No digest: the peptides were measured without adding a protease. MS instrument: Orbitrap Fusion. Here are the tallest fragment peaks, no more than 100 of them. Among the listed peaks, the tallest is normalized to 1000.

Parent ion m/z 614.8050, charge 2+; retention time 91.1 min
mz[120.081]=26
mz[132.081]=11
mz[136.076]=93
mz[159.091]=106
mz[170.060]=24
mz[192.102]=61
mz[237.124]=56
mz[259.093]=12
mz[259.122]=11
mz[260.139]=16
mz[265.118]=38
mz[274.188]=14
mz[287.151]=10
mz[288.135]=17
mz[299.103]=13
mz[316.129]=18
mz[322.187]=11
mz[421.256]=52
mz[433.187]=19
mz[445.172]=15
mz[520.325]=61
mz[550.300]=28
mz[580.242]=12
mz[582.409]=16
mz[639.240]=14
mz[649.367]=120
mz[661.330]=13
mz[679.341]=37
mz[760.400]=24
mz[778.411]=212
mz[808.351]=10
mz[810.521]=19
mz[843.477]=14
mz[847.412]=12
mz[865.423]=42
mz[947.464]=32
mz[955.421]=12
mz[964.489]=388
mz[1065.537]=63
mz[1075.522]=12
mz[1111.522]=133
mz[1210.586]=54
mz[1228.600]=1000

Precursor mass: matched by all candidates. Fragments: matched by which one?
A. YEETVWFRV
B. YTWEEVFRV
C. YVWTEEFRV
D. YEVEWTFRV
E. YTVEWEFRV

B, YTWEEVFRV.

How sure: very strong
Labelled peaks:
120.08	imm F
136.08	imm Y
159.09	imm W
237.12	a_2
259.09	internal EE
260.14	internal TW-CO
265.12	b_2
274.19	y_2
288.14	internal TW
316.13	internal WE
421.26	y_3
433.19	b_3-H2O
445.17	internal WEE
520.33	y_4
580.24	b_4
649.37	y_5
760.40	y_6-H2O
778.41	y_6
808.35	b_6
947.46	y_7-NH3
955.42	b_7
964.49	y_7
1065.54	y_8
1111.52	b_8
1228.60	p